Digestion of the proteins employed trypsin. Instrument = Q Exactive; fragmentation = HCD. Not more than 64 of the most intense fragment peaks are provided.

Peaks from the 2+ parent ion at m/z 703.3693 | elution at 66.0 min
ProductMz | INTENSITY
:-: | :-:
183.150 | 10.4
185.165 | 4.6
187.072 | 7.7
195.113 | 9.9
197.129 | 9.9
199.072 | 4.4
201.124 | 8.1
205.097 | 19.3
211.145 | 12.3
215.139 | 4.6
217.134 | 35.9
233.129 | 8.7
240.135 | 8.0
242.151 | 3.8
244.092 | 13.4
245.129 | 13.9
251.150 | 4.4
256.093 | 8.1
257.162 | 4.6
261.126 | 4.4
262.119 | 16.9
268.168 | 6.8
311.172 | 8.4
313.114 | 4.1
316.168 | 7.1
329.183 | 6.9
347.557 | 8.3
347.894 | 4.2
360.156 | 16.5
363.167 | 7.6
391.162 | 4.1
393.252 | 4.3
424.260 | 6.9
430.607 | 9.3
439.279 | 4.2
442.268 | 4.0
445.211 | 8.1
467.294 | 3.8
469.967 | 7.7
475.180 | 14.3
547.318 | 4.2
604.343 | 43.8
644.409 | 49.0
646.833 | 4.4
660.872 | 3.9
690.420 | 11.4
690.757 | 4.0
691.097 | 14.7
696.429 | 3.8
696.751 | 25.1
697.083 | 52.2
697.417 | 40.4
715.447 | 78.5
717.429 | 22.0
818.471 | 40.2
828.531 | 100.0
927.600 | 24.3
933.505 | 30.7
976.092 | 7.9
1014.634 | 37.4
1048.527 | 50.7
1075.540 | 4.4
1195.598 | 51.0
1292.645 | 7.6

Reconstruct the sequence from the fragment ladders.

The neutral mass is 1404.724 Da for the 2+ precursor at m/z 703.3693.

y series, C-terminal residue first, counted from water plus a proton (19.018):
y? 547.318: +528.300 = an unread stretch
y? 604.343: +57.025 = G
y? 717.429: +113.086 = L/I
y? 818.471: +101.042 = T
y? 933.505: +115.034 = D
y? 1048.527: +115.022 = D
y? 1195.598: +147.071 = F
y? 1292.645: +97.047 = P
Step from the final y ion to the whole peptide (MH+): 113.09 = L/I

These singly charged ions give only part of the sequence: LPFDDTLG[528.300]. L is written for L/I.

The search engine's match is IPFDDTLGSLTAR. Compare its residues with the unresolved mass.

SLTAR accounts for the 528.300 gap (calc. 528.302).
Calculated mass 1404.725 Da; observed 1404.724 Da.

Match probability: 99%
Interpreted peaks: 183.150: a2 | 211.145: b2 | 360.156: internal PFD | 475.180: internal PFDD | 547.318: y5 | 604.343: y6 | 646.833: y12++ | 717.429: y7 | 818.471: y8 | 933.505: y9 | 1048.527: y10 | 1195.598: y11 | 1292.645: y12